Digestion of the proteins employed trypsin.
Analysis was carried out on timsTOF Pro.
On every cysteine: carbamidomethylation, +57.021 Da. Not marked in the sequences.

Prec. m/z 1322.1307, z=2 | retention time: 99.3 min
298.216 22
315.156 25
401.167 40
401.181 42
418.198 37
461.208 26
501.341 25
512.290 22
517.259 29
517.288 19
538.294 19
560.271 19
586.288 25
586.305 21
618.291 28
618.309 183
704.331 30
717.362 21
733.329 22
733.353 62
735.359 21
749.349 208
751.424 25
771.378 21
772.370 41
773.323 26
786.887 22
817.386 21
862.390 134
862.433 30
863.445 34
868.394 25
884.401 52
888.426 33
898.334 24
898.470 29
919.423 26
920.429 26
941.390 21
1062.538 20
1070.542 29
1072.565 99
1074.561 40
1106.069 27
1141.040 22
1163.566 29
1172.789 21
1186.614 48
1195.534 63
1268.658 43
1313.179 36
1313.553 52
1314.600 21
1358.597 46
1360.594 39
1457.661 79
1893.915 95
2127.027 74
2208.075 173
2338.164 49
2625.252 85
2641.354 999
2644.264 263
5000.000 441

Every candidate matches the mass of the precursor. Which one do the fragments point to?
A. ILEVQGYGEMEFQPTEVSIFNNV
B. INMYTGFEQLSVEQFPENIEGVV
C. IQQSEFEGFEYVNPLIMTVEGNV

C, i.e. IQQSEFEGFEYVNPLIMTVEGNV.

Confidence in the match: 99%
Interpreted peaks: 418.198 y4, 517.259 y5 +V, 618.309 y6 +T, 749.349 y7 +M, 862.433 y8 +I, 1072.565 y10 +PL, 1186.614 y11 +N, 586.288 b5, 733.353 b6 +F, 862.390 b7 +E, 919.423 b8 +G, 1195.534 b10 +FE, 1358.597 b11 +Y, 1457.661 b12 +V, 2127.027 b18, 401.167 y4-NH3, 1268.658 y12-NH3, 1893.915 y17-NH3, 2208.075 b19-H2O, 461.208 int(MTVE), 920.429 b8 isotope